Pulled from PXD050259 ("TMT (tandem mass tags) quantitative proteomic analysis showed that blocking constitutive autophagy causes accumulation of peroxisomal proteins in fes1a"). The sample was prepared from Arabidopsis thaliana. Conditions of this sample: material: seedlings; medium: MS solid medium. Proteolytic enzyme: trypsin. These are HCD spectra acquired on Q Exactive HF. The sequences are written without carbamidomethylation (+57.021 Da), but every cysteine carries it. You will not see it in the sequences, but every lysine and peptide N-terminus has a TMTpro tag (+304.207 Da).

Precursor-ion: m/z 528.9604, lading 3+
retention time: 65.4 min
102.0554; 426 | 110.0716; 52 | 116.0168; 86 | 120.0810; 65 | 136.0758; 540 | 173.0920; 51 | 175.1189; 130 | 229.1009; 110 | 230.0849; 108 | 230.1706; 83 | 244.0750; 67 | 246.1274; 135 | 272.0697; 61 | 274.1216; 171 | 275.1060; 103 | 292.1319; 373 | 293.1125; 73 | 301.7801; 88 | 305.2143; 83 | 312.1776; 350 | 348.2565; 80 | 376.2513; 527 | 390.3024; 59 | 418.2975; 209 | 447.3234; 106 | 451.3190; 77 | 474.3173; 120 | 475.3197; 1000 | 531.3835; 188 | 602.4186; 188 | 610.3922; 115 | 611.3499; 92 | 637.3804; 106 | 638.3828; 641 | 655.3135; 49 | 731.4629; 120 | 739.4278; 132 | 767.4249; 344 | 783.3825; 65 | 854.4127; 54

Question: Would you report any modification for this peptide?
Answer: No, none to report.

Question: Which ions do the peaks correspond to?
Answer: 102.0554 = imm E, 312.1776 = y2, 418.2975 = b1, 531.3835 = b2, 602.4186 = b3, 175.1189 = y1, 731.4629 = b4, 305.2143 = cleaved tag, 783.3825 = y7, 390.3024 = a1, 854.4127 = y8, 110.0716 = imm H, 655.3135 = y5

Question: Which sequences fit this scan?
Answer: LLAEAGADLDHR
Match confidence: 99%

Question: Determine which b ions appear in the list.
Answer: b1, b2, b3 and b4.

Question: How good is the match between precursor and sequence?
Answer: Calculated m/z 528.9603 implies an error of +0.1 ppm.

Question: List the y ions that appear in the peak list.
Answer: y1, y2, y5, y7 and y8.

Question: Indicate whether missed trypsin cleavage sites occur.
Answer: No missed sites.